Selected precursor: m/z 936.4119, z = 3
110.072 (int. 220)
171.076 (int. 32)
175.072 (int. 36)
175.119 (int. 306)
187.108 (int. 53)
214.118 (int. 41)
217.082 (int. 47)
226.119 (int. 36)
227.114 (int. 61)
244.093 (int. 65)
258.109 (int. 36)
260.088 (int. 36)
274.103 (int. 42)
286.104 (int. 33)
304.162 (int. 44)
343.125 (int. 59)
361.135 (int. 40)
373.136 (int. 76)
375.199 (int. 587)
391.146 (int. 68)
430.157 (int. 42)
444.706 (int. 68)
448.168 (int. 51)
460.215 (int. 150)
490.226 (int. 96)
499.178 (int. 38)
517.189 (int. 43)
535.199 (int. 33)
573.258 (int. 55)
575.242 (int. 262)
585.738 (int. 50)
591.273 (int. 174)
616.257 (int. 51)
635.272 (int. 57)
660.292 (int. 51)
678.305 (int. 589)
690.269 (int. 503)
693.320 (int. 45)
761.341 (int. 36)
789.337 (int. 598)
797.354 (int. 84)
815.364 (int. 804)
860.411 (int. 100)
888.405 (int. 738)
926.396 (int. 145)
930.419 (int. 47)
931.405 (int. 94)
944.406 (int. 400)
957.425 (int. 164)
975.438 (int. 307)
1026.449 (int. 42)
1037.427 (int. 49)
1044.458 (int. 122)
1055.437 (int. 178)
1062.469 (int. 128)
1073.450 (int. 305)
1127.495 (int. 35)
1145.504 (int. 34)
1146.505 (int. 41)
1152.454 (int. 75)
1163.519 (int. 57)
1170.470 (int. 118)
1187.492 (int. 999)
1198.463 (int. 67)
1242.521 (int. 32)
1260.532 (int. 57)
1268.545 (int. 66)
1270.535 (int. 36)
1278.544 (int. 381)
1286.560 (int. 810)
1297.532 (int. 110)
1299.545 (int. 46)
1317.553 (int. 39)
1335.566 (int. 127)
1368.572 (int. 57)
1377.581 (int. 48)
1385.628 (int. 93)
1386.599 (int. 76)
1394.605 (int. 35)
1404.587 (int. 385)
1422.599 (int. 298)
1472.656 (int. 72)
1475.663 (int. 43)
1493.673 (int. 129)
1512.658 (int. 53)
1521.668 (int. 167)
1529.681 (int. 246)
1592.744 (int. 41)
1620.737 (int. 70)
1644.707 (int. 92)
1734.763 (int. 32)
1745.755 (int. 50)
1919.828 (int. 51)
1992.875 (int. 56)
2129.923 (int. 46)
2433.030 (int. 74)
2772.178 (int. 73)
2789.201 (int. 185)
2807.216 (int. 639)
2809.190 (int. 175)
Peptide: SRTDDDVVSSTN[Deamidated]GSVVNEEHSTDAER
Certainty: almost certain
PTMs: deamidation on N12
Molecular formula: C109H175N35O52
Precursor error: +0.5 ppm
Share of listed intensity explained: 88%
Backbone bonds with an ion: 22 of 25
Measured neutral mass: 2806.214 Da
Residues whose order the peaks leave open: S1-D4
Peaks accounted for: imm(H) = 110.07, internal SS = 175.07, y1 = 175.12, internal VS = 187.11, internal VN = 214.12, internal TD = 217.08, b2-NH3 = 227.11, internal NE = 244.09, internal N[Deamidated]GS = 260.09, internal TN[Deamidated]G = 274.10, y2 = 304.16, internal STN[Deamidated]G = 361.14, internal NEE = 373.14, y3 = 375.20, internal SSTN[Deamidated] = 391.15, b8(2+) = 444.71, b4 = 460.22, y4 = 490.23, y5-H2O = 573.26, b5 = 575.24, y10-NH3(2+) = 585.74, y5 = 591.27, y11-NH3(2+) = 635.27, y6-H2O = 660.29, y6 = 678.31, b6 = 690.27, y12(2+) = 693.32, b15(2+) = 761.34, b7 = 789.34, y7-H2O = 797.35, y7 = 815.36, a8 = 860.41, b8 = 888.41, y8-H2O = 926.40, y8 = 944.41, b9-H2O = 957.43, b9 = 975.44, b10-H2O = 1044.46, y9-H2O = 1055.44, b10 = 1062.47, y9 = 1073.45, b11-H2O = 1145.50, b11-H2O isotope = 1146.51, b11 = 1163.52, y10-NH3 = 1170.47, y10 = 1187.49, b12-H2O = 1260.53, y11-H2O = 1268.55, b12 = 1278.54, y11 = 1286.56, b13-H2O = 1317.55, b13 = 1335.57, y12 = 1385.63, a14 = 1394.61, b14-H2O = 1404.59, b14 = 1422.60, y13 = 1472.66, a15 = 1493.67, y14-NH3 = 1512.66, b15 = 1521.67, y14 = 1529.68, a16 = 1592.74, b16 = 1620.74, y15 = 1644.71, b17 = 1734.76, y16 = 1745.76, y18 = 1919.83, b19 = 1992.88, b20 = 2129.92, b23 = 2433.03, parent = 2807.22

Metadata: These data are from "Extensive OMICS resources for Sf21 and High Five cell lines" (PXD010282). Species in the dataset: Spodoptera frugiperda and Trichoplusia ni. The sample: strain: Sf21; material: cells; extract: tryptic peptides, high pH reversed-phase prefractionated; method: MaxQuant Andromeda peak list, HCD FTMS. Digestion of the proteins employed trypsin. The peak lists were processed by MaxQuant, which moves fragments of known charge to their 1+ m/z.